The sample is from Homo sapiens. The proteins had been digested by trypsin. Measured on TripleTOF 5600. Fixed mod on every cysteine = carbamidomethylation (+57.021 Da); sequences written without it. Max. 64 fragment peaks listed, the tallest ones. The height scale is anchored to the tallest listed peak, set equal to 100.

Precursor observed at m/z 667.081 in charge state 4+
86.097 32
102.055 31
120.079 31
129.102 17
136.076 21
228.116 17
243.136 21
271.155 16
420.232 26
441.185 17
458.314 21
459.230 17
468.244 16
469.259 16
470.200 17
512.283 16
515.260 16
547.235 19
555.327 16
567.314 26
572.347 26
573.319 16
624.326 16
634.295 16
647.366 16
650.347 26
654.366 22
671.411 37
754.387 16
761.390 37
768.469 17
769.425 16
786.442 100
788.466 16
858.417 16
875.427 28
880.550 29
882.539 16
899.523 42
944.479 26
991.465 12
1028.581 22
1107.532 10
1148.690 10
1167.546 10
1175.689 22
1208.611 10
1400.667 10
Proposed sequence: IQLLEGLLESWSEYENNVQCLK (confidence 90%)
Mods: only the fixed ones | Monoisotopic mass: 2664.3105 Da | Matched intensity: 25% | Bonds covered: 6 of 21 | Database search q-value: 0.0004 | Source protein: Nesprin-1 (SYNE1, Q8NF91) | Protein's organism: Homo sapiens | Observed mass: 2664.295 Da | Residues the ladder does not order: I1-L8, E9-E13, Y14-E15, V18-Q19, C20-K22
Fragment matches: [(86.10, "L/I immonium"), (102.06, "E immonium"), (129.10, "y1-H2O"), (136.08, "Y immonium"), (420.23, "y3"), (647.37, "y5"), (761.39, "y6"), (858.42, "y7-NH3"), (875.43, "y7"), (880.55, "b8"), (1167.55, "y9")]